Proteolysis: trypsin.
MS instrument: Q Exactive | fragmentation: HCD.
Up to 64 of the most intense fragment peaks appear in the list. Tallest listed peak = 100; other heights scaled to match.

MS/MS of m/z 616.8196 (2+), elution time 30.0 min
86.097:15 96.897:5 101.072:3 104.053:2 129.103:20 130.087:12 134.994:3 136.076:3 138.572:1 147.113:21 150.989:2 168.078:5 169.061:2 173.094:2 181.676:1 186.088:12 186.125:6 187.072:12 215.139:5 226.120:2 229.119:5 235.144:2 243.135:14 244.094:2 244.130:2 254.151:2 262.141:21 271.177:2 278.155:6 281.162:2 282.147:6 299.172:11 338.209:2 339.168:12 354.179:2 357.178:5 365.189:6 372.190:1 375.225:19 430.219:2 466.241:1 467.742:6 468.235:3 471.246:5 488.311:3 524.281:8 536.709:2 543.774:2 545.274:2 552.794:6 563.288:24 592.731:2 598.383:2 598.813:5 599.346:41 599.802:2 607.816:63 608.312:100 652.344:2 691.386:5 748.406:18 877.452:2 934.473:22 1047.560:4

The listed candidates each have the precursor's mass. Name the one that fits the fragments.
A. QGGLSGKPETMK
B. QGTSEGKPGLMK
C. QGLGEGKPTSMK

QGLGEGKPTSMK, choice C. b and y ion matches: 8 for A, 7 for B and 16 for C.

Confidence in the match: 99%
Peak assignments: 147.113 y1; 278.155 y2; 365.189 y3; 466.241 y4; 563.288 y5; 691.386 y6; 748.406 y7; 877.452 y8; 934.473 y9; 467.742 y9^2; 1047.560 y10; 524.281 y10^2; 552.794 y11^2; 186.088 b2; 299.172 b3; 543.774 b11^2; 129.103 y1-H2O; 130.087 y1-NH3; 545.274 y5-H2O; 430.219 y8-H2O^2; 168.078 b2-H2O; 169.061 b2-NH3; 281.162 b3-H2O; 282.147 b3-NH3; 339.168 b4-NH3; 652.344 b7-H2O; 101.072 a1; 271.177 a3; 607.816 parent-H2O^2; 608.312 parent-NH3^2; 186.125 int GK; 187.072 int GE; 244.094 int GEG; 357.178 int GLGE; 372.190 int GEGK; 86.097 immonium L/I; 104.053 immonium M